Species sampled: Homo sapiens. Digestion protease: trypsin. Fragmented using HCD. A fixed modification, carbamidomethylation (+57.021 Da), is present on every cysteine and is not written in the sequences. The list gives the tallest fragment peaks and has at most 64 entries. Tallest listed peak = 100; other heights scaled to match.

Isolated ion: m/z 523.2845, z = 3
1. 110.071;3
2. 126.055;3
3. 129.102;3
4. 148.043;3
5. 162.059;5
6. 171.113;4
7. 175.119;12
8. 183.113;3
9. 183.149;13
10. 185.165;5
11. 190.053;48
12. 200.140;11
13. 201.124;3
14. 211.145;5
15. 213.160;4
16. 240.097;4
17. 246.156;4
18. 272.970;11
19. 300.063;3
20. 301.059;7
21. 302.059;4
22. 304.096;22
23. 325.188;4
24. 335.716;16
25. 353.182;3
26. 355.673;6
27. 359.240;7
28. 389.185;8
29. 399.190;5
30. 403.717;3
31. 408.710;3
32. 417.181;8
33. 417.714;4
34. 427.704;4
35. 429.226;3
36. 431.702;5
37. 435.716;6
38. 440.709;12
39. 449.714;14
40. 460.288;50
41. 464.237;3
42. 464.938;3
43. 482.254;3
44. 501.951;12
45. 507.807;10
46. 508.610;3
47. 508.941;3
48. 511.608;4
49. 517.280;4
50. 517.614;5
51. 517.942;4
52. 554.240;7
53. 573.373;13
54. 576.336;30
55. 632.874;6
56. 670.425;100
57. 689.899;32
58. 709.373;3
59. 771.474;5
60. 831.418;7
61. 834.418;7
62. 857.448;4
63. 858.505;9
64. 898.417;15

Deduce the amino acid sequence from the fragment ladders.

The precursor, m/z 523.2845 with charge state 3+, has neutral mass 1566.832 Da.

Here is the y series, read from the C-terminus and starting from water plus a proton (19.018):
y1 175.119: +156.101 = R
y2 246.156: +71.037 = A
y3 359.240: +113.084 = L/I
y4 460.288: +101.048 = T
y5 573.373: +113.085 = L/I
y6 670.425: +97.052 = P
y7 771.474: +101.049 = T
y8 858.505: +87.031 = S
What is left from the last y ion to MH+: 709.33 = residues not identified by this step

b ladder, read from the N-terminal end, beginning with a proton (1.007):
b1 190.053: +189.046 = M(+15.99) with the terminal +42.01
b2 304.096: +114.043 = N
b3 417.181: +113.085 = L/I
b4 554.240: +137.059 = H
b 898.417: +344.177 = residues not identified by this step

b 554.240 plus y 858.505 differs from the neutral mass plus two protons by 156.10 = R

[Acetyl]-M[Oxidation]NIHRSTPITIAR matches; calculated mass 1566.830 Da. Note that the steps do not separate L from I.

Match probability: 99%
Explained peaks: 110.071 -> imm H, 162.059 -> a1, 175.119 -> y1, 183.149 -> internal-PI-CO, 190.053 -> b1, 211.145 -> internal-PI, 240.097 -> b2-CH4SO, 246.156 -> y2, 304.096 -> b2, 335.716 -> y6(2+), 353.182 -> b3-CH4SO, 355.673 -> b5(2+), 359.240 -> y3, 389.185 -> a3, 399.190 -> b6(2+), 417.181 -> b3, 440.709 -> b7-H2O(2+), 449.714 -> b7(2+), 460.288 -> y4, 501.951 -> parent-CH4SO(3+), 507.807 -> y9(2+), 517.280 -> parent-H2O(3+), 517.614 -> parent-NH3(3+), 554.240 -> b4, 573.373 -> y5, 576.336 -> y10(2+), 632.874 -> y11(2+), 670.425 -> y6, 689.899 -> y12(2+), 771.474 -> y7, 834.418 -> b7-CH4SO, 858.505 -> y8, 898.417 -> b7